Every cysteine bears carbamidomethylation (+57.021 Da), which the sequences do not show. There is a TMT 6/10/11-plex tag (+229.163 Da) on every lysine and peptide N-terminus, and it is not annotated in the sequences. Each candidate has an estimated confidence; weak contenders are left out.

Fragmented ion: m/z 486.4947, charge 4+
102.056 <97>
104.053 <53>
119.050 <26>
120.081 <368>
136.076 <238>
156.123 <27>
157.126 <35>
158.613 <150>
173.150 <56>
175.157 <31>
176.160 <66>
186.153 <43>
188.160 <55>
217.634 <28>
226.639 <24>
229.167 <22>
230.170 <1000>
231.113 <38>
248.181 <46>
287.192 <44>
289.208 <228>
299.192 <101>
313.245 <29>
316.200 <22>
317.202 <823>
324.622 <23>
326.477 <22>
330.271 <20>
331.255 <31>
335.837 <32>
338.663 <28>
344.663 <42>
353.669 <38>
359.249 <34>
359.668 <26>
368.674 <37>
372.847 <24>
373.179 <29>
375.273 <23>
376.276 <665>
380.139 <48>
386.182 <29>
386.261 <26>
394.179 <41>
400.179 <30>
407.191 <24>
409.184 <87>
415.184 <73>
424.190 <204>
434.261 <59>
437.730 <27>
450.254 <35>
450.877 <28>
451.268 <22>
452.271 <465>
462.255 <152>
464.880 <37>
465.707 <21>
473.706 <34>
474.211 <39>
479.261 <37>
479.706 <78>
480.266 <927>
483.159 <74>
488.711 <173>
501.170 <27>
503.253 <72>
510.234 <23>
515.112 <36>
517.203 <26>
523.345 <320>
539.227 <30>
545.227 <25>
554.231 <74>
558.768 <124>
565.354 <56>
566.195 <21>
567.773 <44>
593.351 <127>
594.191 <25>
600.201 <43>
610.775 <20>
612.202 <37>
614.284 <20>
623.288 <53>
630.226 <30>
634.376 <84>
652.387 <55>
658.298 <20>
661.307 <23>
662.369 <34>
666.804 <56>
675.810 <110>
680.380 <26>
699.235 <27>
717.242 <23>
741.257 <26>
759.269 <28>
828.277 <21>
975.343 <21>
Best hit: no peptide assigned
Measured neutral mass: 1941.950 Da

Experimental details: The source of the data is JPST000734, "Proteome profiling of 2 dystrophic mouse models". Sample source (organism): Mus musculus. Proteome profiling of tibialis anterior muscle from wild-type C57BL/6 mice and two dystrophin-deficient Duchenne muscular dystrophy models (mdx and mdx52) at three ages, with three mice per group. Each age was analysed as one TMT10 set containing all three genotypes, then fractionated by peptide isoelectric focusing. Sample details: strain: C57BL/6 background; material: tibialis anterior muscle; health: mixed: healthy and Duchenne muscular dystrophy models; time: 16 weeks of age; multiplexed genotypes: wild type, mdx, mdx52 (3 mice each); fraction: IEF fraction 36. The proteins had been digested by trypsin. The instrument was Q Exactive, and the fragmentation method was HCD.